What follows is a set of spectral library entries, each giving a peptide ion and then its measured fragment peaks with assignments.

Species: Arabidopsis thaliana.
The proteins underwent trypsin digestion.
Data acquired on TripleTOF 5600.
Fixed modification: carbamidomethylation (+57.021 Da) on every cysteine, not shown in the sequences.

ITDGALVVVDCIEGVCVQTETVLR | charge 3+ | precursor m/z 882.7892
2646.348,194 <precursor>; 2628.340,44; 1709.879,37; 1541.797,60 <b15>; 1541.776,89; 1442.701,82 <b14>; 1390.695,224 <y12>; 1385.716,74 <b13>; 1372.700,44 <y12-H2O>; 1261.651,418 <y11>
1256.658,37 <b12>; 1204.687,30; 1204.622,55 <y10>; 1171.082,59; 1143.569,37 <b11>; 1105.566,999 <y9>; 1088.532,52 <y9-NH3>; 1087.563,45 <y9-H2O>; 1052.552,30; 1032.461,37
988.999,104 <y17++>; 946.502,30; 945.543,268 <y8>; 939.466,74 <y16++>; 889.922,59 <y15++>; 872.404,98; 868.510,226 <b9>; 864.422,82; 846.466,337 <y7>; 845.096,37 <y23+++>
828.447,104 <y7-H2O>; 826.383,60; 773.352,67; 769.446,160 <b8>; 755.435,52; 751.429,37 <b8-H2O>; 743.302,37; 741.455,37 <a8>; 718.411,297 <y6>; 674.276,96
670.376,404 <b7>; 656.360,62; 652.371,59 <b7-H2O>; 625.353,52; 617.357,95 <y5>; 587.287,37; 572.305,59; 571.314,126 <b6>; 557.288,119; 553.296,97 <y9++>
539.285,52; 488.320,171 <y4>; 458.221,82 <b5>; 456.258,37; 440.214,44 <b5-H2O>; 388.166,59 <internal CVQ>; 387.272,89 <y3>; 317.129,30 <internal GVC>; 314.162,30; 288.208,104 <y2>
276.066,37 <internal DC>; 260.103,37; 232.110,37; 133.050,30
ID confidence: firm, 99%

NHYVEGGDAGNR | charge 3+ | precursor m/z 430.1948
872.360,143 <b8>; 854.327,96; 757.318,53 <b7>; 739.318,45 <b7-H2O>; 700.302,84 <b6>; 646.292,445 <y7>; 643.282,181 <b5>; 628.281,144 <y7-H2O>; 626.252,43 <b5-NH3>; 589.270,103 <y6>
532.247,258 <y5>; 526.247,84; 514.240,413 <b4>; 497.217,71 <b4-NH3>; 486.233,39; 428.188,45; 427.171,58; 418.216,65; 417.221,860 <y4>; 415.174,722 <b3>
400.197,71 <y4-NH3>; 398.148,245 <b3-NH3>; 397.163,174 <b3-H2O>; 384.113,64; 383.170,64; 356.140,71; 352.140,110; 346.183,822 <y3>; 334.126,78; 329.156,103 <y3-NH3>
312.129,97; 311.154,129; 311.115,71; 310.135,65; 301.126,77; 289.162,110 <y2>; 283.117,97; 273.137,95; 272.138,135 <y2-NH3>; 264.112,90
255.109,146; 253.100,117; 252.110,999 <b2>; 238.080,89; 237.106,64; 235.081,676 <b2-NH3>; 234.022,71; 230.076,162 <internal GGD>; 219.088,64; 218.056,77
217.068,116; 207.088,103; 190.060,71; 189.081,78; 175.116,71 <y1>; 159.076,64; 152.055,155; 136.074,120 <imm. Y>; 127.051,84; 115.054,77
112.091,71; 112.051,97; 110.072,232 <imm. H>; 102.056,135 <imm. E>
ID confidence: firm, 99%

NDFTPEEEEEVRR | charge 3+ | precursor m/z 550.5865
1535.698,151 <y12>; 1402.660,65 <y11-H2O>; 1172.539,43 <y9>; 1058.480,92 <y8-NH3>; 1015.467,76; 929.427,102 <y7-NH3>; 886.416,61; 800.395,102 <y6-NH3>; 790.351,43; 773.344,200
710.841,657 <y11++>; 688.374,49 <y5>; 671.348,76 <y5-NH3>; 661.320,54; 637.305,361 <y10++>; 634.350,47; 615.294,86; 586.780,999 <y9++>; 578.276,81 <y9-NH3++>; 559.329,47 <y4>
544.583,48 <precursor-H2O+++>; 542.313,48 <y4-NH3>; 538.259,56 <y8++>; 499.291,44; 478.187,51 <b4>; 473.735,54 <y7++>; 461.169,83 <b4-NH3>; 430.283,66 <y3>; 397.147,46; 388.140,46
377.148,179 <b3>; 370.126,47; 360.122,65 <b3-NH3>; 356.142,81 <internal PEE>; 352.115,65; 328.141,65; 318.108,48; 310.138,52; 297.086,48; 291.164,59
274.186,58; 273.087,65; 263.101,43 <internal DF>; 259.090,92 <internal EE>; 252.077,48; 241.083,113 <internal EE-H2O>; 239.150,59; 235.107,86 <internal DF-CO>; 230.076,226 <b2>; 227.103,115 <internal PE>
221.134,70; 202.081,113 <a2>; 199.104,59; 185.054,81; 184.072,75; 175.118,189 <y1>; 152.056,43; 143.045,49; 136.067,43; 129.104,59
120.081,210 <imm. F>; 112.088,48 <imm. R-NH3>; 112.049,49; 102.054,54 <imm. E>
ID confidence: firm, 99%

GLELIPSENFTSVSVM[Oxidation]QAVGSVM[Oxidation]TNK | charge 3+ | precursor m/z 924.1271
2245.045,999 <y21>; 2227.054,65 <y21-H2O>; 1670.784,39 <y16>; 1570.712,26; 1493.721,67; 1394.629,136; 1388.700,31; 1387.724,63 <b13>; 1383.671,138 <y13>; 1324.617,24
1323.570,24; 1319.673,26; 1301.670,26; 1296.596,37; 1197.562,69 <y11>; 1180.553,31 <y11-NH3>; 1179.580,77 <y22++>; 1133.576,43; 1124.029,92; 1115.015,55
1091.026,65; 1010.014,43; 960.480,31; 922.453,120 <y9>; 918.455,27 <precursor-NH3+++>; 906.396,185; 888.385,57; 862.377,40; 851.433,151 <y8>; 848.369,55
844.383,79; 830.355,69; 827.354,37; 787.424,53; 772.299,49; 754.295,30; 752.359,555 <y7>; 695.336,106 <y6>; 688.361,61 <y7-CH4SO>; 676.310,34
659.265,48; 648.821,31 <y12++>; 608.314,63 <y5>; 599.291,26 <y11++>; 575.241,49 <internal PSENF>; 547.247,31; 526.324,828 <b5>; 509.233,132 <y4>; 499.319,31; 498.327,144 <a5>
481.308,35; 480.316,29; 474.220,26; 445.241,39 <y4-CH4SO>; 413.238,502 <b4>; 395.226,29 <b4-H2O>; 385.244,49 <a4>; 368.221,73; 362.199,29 <y3>; 314.132,26
300.153,239 <b3>; 261.154,28 <y2>; 243.141,24; 171.114,35 <b2>
ID confidence: firm, 99%